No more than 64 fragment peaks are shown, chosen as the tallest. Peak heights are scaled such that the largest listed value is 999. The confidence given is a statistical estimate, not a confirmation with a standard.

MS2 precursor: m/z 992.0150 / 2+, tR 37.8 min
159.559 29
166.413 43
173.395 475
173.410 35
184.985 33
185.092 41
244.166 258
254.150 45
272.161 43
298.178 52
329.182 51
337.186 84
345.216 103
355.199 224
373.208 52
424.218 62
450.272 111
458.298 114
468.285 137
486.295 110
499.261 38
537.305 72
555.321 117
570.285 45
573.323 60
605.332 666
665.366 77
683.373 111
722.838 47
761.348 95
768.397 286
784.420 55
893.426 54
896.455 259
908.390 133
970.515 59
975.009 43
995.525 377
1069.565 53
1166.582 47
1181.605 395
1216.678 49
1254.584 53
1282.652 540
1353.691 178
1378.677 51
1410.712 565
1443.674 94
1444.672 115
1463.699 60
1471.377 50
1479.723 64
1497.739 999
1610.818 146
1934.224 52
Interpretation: GLTTLSGATWVQYPYTPK
ID confidence: 0.99
Modified residues: none; Formula: C93H139N21O27; Theoretical neutral mass: 1982.0149 Da; Precursor error: +0.3 ppm; Share of listed intensity explained: 73%; Bond coverage: 13 of 17; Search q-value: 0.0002; Protein's organism: Ferrimicrobium acidiphilum; Observed mass: 1982.015 Da; Residues the ladder does not order: G1-T3, P14-Y15, P17-K18
Ions assigned:
ion	m/z
y2	244.166
b3-H2O	254.150
b3	272.161
internal-LSGA	329.182
y3	345.216
b4-H2O	355.199
b4	373.208
a5	458.298
b5-H2O	468.285
b5	486.295
b6-H2O	555.321
b6	573.323
y5	605.332
b8-H2O	683.373
y6	768.397
b9-H2O	784.420
y7	896.455
y8	995.525
b11-H2O	1069.565
y9	1181.605
y10	1282.652
y11	1353.691
y12	1410.712
y13-H2O	1479.723
y13	1497.739
y14	1610.818

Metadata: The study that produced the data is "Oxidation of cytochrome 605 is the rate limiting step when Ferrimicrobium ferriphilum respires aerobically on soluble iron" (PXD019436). Organism of origin: Ferrimicrobium acidiphilum DSM 19497. Sample details: run type: fraction series; strain: DSM 19497; material: cells; fraction: basic reverse phase fraction 07. enzyme=trypsin. The fragmentation method was HCD, and the measurements were made on Orbitrap Fusion.